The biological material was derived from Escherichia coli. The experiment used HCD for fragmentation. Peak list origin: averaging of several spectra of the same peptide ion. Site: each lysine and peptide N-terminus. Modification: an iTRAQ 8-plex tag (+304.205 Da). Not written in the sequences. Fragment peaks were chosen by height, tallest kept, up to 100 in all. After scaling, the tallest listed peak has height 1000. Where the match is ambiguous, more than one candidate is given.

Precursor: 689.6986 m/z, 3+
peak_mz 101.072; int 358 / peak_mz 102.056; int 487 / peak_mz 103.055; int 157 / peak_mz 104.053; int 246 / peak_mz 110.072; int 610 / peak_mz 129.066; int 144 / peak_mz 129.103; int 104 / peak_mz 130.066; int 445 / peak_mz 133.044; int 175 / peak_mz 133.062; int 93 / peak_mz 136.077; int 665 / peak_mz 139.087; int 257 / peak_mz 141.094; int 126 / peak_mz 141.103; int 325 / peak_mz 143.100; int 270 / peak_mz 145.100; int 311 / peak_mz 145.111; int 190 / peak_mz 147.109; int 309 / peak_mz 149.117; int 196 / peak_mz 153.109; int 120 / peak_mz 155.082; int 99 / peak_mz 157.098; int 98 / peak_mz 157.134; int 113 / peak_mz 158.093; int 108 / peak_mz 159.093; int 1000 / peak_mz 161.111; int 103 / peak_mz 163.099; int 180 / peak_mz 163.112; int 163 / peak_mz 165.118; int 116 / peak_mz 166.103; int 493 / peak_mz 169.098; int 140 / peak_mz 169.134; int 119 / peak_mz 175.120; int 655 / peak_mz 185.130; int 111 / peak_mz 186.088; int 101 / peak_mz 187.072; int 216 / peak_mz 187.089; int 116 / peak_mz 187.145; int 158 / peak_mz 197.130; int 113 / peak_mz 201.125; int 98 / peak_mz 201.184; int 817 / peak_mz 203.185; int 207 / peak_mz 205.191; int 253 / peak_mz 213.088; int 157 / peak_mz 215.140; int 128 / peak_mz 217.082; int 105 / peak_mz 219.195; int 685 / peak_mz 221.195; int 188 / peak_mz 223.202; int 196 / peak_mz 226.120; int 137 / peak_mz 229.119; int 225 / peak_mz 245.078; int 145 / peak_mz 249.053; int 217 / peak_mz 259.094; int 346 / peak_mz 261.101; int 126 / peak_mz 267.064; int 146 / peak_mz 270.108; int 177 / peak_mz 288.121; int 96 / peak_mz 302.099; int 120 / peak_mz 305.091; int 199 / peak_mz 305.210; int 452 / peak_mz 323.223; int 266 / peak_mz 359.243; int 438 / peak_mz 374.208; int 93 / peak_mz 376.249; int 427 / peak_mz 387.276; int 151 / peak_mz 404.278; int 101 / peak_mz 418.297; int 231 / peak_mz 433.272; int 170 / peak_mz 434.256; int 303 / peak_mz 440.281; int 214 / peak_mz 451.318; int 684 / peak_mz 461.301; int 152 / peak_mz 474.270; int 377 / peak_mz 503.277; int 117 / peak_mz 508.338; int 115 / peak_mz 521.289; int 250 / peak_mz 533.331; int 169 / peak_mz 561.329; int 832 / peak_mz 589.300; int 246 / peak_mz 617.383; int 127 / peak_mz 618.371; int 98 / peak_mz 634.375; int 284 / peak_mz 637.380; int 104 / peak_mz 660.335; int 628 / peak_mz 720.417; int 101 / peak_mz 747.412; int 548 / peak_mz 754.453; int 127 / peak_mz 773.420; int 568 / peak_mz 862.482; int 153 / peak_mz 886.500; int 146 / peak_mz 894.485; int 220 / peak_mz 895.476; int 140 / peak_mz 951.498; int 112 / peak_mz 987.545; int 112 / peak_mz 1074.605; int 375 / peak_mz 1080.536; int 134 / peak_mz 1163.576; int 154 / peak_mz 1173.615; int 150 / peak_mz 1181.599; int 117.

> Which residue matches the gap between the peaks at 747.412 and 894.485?
The spacing comes out at 147.073. That corresponds to phenylalanine (F), residue mass 147.068.

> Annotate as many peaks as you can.
175.120	y_1
359.243	y_3
474.270	y_4
589.300	y_5
660.335	y_6
773.420	y_7
886.500	y_8
987.545	y_9
1173.615	y_11
376.249	b_1
433.272	b_2
561.329	b_3
747.412	b_4
894.485	b_5
951.498	b_6
1080.536	b_7
1181.599	b_8
158.093	y_1-17
229.119	y_4-17(2+)
1163.576	b_8-18
533.331	a_3
270.108	GET-18 internal
288.121	GET internal
302.099	ADD internal
101.072	imm(Q)
102.056	imm(E)
159.093	imm(W)
305.210	cleaved tag
895.476	b_5+i

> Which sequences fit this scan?
- AGQWFGETLIADDALR [99%]

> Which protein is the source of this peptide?
Uncharacterized protein YjiN (yjiN, P39385), residues 328 to 343.

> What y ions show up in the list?
y1, y3, y4, y5, y6, y7, y8, y9 and y11.

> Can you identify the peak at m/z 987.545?
The signal at m/z 987.545 corresponds to y_9, namely the last 9 residues (TLIADDALR), charge 1+.